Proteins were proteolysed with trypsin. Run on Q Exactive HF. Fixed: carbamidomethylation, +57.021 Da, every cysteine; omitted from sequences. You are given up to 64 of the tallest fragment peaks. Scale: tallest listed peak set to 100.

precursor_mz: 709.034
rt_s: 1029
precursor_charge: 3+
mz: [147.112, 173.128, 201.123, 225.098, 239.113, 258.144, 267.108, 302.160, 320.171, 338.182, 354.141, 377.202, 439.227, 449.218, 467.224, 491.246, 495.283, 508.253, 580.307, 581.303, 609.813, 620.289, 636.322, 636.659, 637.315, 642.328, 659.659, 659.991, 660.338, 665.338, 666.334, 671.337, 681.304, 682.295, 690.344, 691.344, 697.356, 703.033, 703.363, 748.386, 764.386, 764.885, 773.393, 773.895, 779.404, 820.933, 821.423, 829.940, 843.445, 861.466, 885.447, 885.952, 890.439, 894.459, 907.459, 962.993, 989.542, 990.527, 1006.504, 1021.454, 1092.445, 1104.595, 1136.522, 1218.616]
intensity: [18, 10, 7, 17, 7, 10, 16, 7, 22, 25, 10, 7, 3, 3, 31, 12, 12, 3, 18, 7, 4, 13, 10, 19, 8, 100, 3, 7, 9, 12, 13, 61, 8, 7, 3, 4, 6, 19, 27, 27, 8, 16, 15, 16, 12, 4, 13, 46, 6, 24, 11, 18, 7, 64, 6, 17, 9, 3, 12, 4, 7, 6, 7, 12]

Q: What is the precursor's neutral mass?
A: The neutral mass is 2124.080 Da, from (m/z − 1.00728) × 3.

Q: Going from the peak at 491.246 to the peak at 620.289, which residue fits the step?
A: The interval measures 129.043 and matches glutamate (E), residue mass 129.043.

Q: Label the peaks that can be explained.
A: 147.112 y1, 377.202 y3, 491.246 y4, 620.289 y5, 748.386 y6, 861.466 y7, 495.283 y8++, 1104.595 y9, 1218.616 y10, 609.813 y10++, 773.393 y13++, 829.940 y14++, 894.459 y15++, 962.993 y16++, 642.328 y16+++, 1006.504 y17++, 671.337 y17+++, 201.123 b2, 338.182 b3, 467.224 b4, 580.307 b5, 779.404 b7, 907.459 b8, 1136.522 b10, 258.144 y2-H2O, 843.445 y7-H2O, 665.338 y11-NH3++, 764.386 y13-H2O++, 764.885 y13-NH3++, 820.933 y14-H2O++, 821.423 y14-NH3++, 885.447 y15-H2O++, 885.952 y15-NH3++, 320.171 b3-H2O, 449.218 b4-H2O, 691.344 b6-NH3, 890.439 b8-NH3, 173.128 a2, 439.227 a4, 703.033 p-H2O+++, 703.363 p-NH3+++, 225.098 int SH, 239.113 int HE-CO, 267.108 int HE, 354.141 int SHE, 508.253 int HELQ, 773.895 y13++ M+1

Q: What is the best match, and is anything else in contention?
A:
1) ISHELQAQNDKIKENTEK, 0.99